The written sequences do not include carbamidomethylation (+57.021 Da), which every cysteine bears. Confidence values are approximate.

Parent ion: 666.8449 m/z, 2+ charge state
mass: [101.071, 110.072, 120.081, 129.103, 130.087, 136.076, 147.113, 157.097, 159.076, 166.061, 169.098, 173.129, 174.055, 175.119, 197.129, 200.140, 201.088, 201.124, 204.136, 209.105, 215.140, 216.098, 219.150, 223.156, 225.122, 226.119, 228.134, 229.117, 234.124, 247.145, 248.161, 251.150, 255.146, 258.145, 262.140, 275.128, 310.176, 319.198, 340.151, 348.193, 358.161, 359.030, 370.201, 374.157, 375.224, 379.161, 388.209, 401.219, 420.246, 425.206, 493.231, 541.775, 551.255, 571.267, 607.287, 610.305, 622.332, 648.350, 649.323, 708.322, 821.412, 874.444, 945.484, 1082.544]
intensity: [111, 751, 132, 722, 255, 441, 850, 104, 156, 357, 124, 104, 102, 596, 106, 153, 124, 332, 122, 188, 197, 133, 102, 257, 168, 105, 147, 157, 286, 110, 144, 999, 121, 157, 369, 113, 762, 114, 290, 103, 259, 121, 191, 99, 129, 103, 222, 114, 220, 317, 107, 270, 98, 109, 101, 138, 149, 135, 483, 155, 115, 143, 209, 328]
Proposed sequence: LHHAFTNHIDK [0.99]
Modified residues: none | Molecular formula: C60H89N19O16 | Bonds covered: 8 of 10 | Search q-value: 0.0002 | Protein: Omega-3 fatty acid desaturase fat-1 (fat-1, Q9NEQ0) | Species: Caenorhabditis elegans
Matched peaks:
147.113,y1
262.140,y2
375.224,y3
874.444,y7
945.484,y8
1082.544,y9
541.775,y9++
610.305,y10++
251.150,b2
388.209,b3
821.412,b7
129.103,y1-H2O
130.087,y1-NH3
370.201,b3-H2O
223.156,a2
493.231,int(HHAF)
110.072,imm. H
120.081,imm. F

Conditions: Species in the dataset: Caenorhabditis elegans and Homo sapiens. Proteins were proteolysed with trypsin. The peptide ions were fragmented by HCD; the mass spectrometer was Q Exactive HF.